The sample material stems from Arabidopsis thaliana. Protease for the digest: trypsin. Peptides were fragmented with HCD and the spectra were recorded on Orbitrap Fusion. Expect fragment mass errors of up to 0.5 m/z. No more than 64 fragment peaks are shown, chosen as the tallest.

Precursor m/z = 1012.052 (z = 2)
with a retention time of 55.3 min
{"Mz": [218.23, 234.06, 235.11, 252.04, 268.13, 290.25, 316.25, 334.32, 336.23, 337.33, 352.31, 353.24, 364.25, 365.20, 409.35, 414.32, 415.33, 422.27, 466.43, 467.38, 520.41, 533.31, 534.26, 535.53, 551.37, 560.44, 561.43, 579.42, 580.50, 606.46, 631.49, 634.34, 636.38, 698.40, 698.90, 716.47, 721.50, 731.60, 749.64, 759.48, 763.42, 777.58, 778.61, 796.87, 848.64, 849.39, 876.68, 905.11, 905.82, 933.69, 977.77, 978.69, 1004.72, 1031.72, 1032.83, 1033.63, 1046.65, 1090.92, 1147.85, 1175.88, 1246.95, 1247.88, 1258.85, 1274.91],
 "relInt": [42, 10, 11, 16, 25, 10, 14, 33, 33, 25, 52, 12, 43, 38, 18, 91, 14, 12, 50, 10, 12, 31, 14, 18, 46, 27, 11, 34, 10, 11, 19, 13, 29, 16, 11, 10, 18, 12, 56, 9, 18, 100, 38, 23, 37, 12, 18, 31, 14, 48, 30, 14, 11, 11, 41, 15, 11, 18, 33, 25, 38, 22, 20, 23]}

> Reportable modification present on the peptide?
The answer is no.

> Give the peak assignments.
| m/z | ion |
|---|---|
| 218.23 | y2 |
| 414.32 | y4 |
| 551.37 | y5 |
| 777.58 | y7 |
| 876.68 | y8 |
| 933.69 | y9 |
| 1046.65 | y10 |
| 1175.88 | y11 |
| 1274.91 | y12 |
| 905.11 | y18²⁺ |
| 352.31 | b3 |
| 409.35 | b4 |
| 466.43 | b5 |
| 579.42 | b6 |
| 636.38 | b7 |
| 749.64 | b8 |
| 848.64 | b9 |
| 977.77 | b10 |
| 1090.92 | b11 |
| 1147.85 | b12 |
| 1246.95 | b13 |
| 533.31 | y5-H2O |
| 759.48 | y7-H2O |
| 334.32 | b3-H2O |
| 731.60 | b8-H2O |
| 721.50 | a8 |
| 353.24 | b3 iso1 |
| 415.33 | y4 iso1 |
| 467.38 | b5 iso1 |
| 534.26 | y5-H2O iso1 |
| 580.50 | b6 iso1 |
| 778.61 | y7 iso1 |
| 978.69 | b10 iso1 |
| 1247.88 | b13 iso1 |

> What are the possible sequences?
{"TIHGGIGLVELGVPEHPVAQ": 0.99}

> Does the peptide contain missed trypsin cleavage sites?
No site was missed.

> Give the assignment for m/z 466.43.
Ion b5 is the peak at m/z 466.43: the first 5 residues (TIHGG), charge 1+.

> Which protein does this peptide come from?
ATP-dependent RNA helicase DEAH11, chloroplastic (At4g01020, P0CE10), residues 1763 to 1782 (shared; other genes: 2).

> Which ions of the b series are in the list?
b3, b4, b5, b6, b7, b8, b9, b10, b11, b12 and b13.